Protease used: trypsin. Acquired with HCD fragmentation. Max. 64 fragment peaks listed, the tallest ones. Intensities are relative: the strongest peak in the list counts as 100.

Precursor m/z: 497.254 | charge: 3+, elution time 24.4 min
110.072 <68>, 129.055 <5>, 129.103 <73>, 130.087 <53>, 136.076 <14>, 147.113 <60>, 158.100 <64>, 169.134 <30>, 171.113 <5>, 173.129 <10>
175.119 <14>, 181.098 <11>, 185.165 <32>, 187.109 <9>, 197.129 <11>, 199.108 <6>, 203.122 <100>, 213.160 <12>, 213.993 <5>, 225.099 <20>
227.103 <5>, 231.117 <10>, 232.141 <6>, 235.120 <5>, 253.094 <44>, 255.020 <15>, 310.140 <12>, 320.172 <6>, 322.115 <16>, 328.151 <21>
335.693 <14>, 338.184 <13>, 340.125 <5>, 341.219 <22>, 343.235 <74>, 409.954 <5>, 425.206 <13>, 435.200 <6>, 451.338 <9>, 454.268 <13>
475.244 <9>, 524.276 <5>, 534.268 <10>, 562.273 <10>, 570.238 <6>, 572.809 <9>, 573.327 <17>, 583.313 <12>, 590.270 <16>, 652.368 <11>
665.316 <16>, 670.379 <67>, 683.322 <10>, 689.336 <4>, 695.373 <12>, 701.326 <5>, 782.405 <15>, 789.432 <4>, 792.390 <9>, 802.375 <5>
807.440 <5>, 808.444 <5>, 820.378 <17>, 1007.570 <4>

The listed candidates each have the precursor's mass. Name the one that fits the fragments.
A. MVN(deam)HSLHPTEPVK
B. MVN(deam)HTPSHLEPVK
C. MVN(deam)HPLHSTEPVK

MVN(deam)HSLHPTEPVK, option A. b and y ions with a match: 11 for A, 5 for B and 6 for C.

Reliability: 0.99
Fragment assignments: 110.07 (imm. H), 129.10 (y1-H2O), 130.09 (y1-NH3), 147.11 (y1), 169.13 (internal PV-CO), 171.11 (internal PT-CO), 181.10 (internal PT-H2O), 197.13 (internal PV), 199.11 (internal PT), 203.12 (a2), 225.10 (internal HS), 227.10 (internal EP), 231.12 (b2), 235.12 (internal HP), 253.09 (internal N(deam)H), 310.14 (internal PTE-H2O), 320.17 (internal HSL-H2O), 322.12 (internal N(deam)HS-H2O), 328.15 (internal PTE), 335.69 (y6^2), 338.18 (internal HSL), 340.13 (internal N(deam)HS), 343.24 (y3), 425.21 (internal PTEP), 454.27 (y4-H2O), 475.24 (internal HSLH), 524.28 (internal PTEPV), 570.24 (b5), 572.81 (y10^2), 573.33 (y5), 652.37 (y6-H2O), 665.32 (b6-H2O), 670.38 (y6), 683.32 (b6), 789.43 (y7-H2O), 802.38 (b7-H2O), 807.44 (y7), 808.44 (y7 13C), 820.38 (b7)